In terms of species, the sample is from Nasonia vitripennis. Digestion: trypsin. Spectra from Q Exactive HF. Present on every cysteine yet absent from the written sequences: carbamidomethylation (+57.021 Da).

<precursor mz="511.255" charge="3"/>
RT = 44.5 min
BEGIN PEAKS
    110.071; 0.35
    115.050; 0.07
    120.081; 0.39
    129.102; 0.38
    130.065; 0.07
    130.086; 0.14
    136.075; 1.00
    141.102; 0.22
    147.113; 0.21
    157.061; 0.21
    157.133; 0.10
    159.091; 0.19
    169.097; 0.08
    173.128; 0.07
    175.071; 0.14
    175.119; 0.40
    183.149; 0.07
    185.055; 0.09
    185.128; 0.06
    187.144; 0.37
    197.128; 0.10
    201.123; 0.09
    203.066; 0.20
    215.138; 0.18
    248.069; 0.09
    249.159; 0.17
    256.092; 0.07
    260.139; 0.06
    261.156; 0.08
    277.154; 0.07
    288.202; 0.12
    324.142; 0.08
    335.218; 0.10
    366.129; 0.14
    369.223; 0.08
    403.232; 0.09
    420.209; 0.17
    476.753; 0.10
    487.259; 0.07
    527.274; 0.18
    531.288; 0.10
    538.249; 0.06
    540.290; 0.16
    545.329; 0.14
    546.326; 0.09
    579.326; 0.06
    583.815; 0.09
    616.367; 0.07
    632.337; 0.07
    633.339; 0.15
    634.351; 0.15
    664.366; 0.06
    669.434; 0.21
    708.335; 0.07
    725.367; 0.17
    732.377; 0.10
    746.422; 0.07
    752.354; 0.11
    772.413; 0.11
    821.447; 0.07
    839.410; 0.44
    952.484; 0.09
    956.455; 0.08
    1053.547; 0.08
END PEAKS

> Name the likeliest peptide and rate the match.
SDYLTINGQHLDR 99%

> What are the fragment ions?
y1: 175.12
y3: 403.23
y4: 540.29
y6: 725.37
y7: 839.41
y7(2+): 420.21
y8: 952.48
y8(2+): 476.75
y9: 1053.55
y9(2+): 527.27
y10(2+): 583.82
b2: 203.07
b3: 366.13
y6-NH3: 708.34
b2-H2O: 185.06
a2: 175.07
internal LT-CO: 187.14
internal LT-H2O: 197.13
internal LT: 215.14
internal YL-CO: 249.16
internal YL: 277.15
immonium H: 110.07
immonium Y: 136.08

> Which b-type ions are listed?
b2 and b3.